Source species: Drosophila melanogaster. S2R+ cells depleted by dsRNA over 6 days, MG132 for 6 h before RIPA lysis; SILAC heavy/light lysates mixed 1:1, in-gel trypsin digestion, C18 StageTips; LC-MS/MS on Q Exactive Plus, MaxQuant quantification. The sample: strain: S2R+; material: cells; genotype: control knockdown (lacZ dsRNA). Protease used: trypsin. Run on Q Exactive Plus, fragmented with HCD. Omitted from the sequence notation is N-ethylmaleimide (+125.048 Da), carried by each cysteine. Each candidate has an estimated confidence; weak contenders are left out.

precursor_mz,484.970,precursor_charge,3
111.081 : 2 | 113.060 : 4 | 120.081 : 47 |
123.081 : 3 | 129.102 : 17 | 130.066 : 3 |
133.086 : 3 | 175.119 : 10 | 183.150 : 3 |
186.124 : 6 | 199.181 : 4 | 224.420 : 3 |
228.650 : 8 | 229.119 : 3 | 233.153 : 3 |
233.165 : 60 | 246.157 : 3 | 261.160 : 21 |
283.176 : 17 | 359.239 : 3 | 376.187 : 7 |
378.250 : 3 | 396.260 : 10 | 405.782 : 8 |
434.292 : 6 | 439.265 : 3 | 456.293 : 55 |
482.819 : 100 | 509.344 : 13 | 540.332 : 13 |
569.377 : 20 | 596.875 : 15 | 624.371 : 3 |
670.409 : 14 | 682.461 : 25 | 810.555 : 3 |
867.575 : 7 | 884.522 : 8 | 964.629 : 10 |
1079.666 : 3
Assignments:
482.819 → y9(2+)
233.165 → a2
456.293 → y4
120.081 → immonium F
682.461 → y6
261.160 → b2
569.377 → y5
283.176 → int(PGK)
596.875 → y11(2+)
670.409 → y12(2+)
540.332 → y10(2+)
509.344 → int(PGKLL)
396.260 → int(PGKL)
175.119 → y1
964.629 → y9
405.782 → y7(2+)
228.650 → y4(2+)
884.522 → b8
376.187 → int(FID)
867.575 → y8
434.292 → y8(2+)
186.124 → int(GK)
229.119 → int(ID)
439.265 → y4-NH3
359.239 → y3
1079.666 → y10
810.555 → y7
246.157 → y2
First choice: LFIDPGKLLPIAR
Confidence: high, 99%
Close rivals: none close
PTMs: none
Chemical formula: C70H117N17O16
Calculated monoisotopic mass: 1451.8864 Da
Intensity explained: 91%
Bonds covered: 12 of 12
Taxon: Drosophila melanogaster
Measured neutral mass: 1451.888 Da